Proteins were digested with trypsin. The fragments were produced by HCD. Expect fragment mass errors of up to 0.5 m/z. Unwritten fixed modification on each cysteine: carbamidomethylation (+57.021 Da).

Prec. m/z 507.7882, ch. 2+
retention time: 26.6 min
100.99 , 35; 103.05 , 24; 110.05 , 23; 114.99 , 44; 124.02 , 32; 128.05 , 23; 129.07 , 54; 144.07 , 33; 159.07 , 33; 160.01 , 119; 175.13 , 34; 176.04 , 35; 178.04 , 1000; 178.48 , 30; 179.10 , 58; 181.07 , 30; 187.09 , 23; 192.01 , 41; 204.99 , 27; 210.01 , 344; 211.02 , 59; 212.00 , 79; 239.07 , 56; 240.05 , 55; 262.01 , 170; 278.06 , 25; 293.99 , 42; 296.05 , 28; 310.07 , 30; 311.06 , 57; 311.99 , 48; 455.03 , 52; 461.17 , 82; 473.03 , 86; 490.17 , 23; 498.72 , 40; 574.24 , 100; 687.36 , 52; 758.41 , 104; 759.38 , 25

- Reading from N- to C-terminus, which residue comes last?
  Residue: arginine (R).

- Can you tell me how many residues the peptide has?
  It contains 9 residues.

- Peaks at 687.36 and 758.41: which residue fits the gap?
  The distance between the peaks is 71.05, which fits the residue mass of alanine (A), 71.04.

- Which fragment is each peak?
  262.01 is y2, 758.41 is y7, 574.24 is y5, 461.17 is y4, 311.06 is b3-NH3, 239.07 is b2-H2O, 687.36 is y6, 498.72 is precursor-H2O^2+, 100.99 is a1, 175.13 is y1, 310.07 is b3-H2O, 759.38 is y7 M+1

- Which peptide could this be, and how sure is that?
  #1 QQALIAQSR, probability 0.99

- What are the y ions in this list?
  y1, y2, y4, y5, y6 and y7.

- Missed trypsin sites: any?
  No missed sites.

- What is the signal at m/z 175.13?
  The identity of the m/z 175.13 peak is y1: the last residue (R), charge 1+.